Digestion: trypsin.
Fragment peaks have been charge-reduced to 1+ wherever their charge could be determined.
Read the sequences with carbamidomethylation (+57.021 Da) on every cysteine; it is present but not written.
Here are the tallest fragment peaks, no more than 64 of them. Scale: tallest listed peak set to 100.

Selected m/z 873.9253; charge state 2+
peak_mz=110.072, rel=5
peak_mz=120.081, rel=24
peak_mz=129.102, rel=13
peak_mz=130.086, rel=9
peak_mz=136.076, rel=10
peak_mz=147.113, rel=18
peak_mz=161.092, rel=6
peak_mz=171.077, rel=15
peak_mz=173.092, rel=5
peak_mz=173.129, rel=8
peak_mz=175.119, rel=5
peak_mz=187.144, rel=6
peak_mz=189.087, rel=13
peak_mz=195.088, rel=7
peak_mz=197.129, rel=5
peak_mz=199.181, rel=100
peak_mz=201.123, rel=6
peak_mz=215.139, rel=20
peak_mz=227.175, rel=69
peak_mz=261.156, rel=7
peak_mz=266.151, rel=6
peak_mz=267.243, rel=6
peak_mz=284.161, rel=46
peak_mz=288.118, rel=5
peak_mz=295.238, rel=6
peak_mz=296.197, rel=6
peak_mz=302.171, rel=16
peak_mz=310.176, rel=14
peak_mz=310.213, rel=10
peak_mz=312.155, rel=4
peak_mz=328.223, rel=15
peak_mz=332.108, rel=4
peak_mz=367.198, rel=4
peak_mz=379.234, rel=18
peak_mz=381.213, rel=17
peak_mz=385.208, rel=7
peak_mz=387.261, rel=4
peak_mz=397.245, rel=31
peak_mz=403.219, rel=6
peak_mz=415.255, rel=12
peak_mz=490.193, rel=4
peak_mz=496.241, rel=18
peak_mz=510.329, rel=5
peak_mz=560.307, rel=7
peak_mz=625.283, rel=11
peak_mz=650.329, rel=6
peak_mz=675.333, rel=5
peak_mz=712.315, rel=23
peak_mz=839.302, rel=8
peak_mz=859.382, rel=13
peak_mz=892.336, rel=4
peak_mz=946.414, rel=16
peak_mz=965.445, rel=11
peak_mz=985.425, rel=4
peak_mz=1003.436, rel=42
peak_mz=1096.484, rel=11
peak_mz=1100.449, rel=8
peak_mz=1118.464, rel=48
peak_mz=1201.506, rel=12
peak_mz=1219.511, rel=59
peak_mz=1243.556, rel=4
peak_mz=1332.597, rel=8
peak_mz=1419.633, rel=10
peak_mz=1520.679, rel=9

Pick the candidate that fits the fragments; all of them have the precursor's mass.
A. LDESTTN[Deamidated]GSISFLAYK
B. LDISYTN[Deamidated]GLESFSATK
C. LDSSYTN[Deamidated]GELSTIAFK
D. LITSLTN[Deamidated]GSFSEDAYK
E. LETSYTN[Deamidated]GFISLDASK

D, LITSLTN[Deamidated]GSFSEDAYK. A count of matched b and y ions gives 3 for A, 1 for B, 1 for C, 17 for D and 1 for E.

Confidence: 99%
Peaks accounted for: y1 +K (147.113); y2 +Y (310.176); y3 +A (381.213); y4 +D (496.241); y5 +E (625.283); y6 +S (712.315); y7 +F (859.382); y8 +S (946.414); y9 +G (1003.436); y10 +N[Deamidated] (1118.464); y11 +T (1219.511); y12 +L (1332.597); y13 +S (1419.633); y14 +T (1520.679); b2 +LI (227.175); b3 +T (328.223); b4 +S (415.255); y1-H2O (129.102); y1-NH3 (130.086); y9-H2O (985.425); y10-H2O (1100.449); y11-H2O (1201.506); b3-H2O (310.213); b4-H2O (397.245); b5-H2O (510.329); a2 (199.181); a4 (387.261); internal TS-CO (161.092); internal TS-H2O (171.077); internal SL-CO (173.129); internal IT-CO (187.144); internal TS (189.087); internal IT-H2O (197.129); internal SL (201.123); internal IT (215.139); internal ITS-H2O (284.161); internal ITS (302.171); internal SED (332.108); internal TSLT (403.219); Imm-F (120.081); Imm-Y (136.076)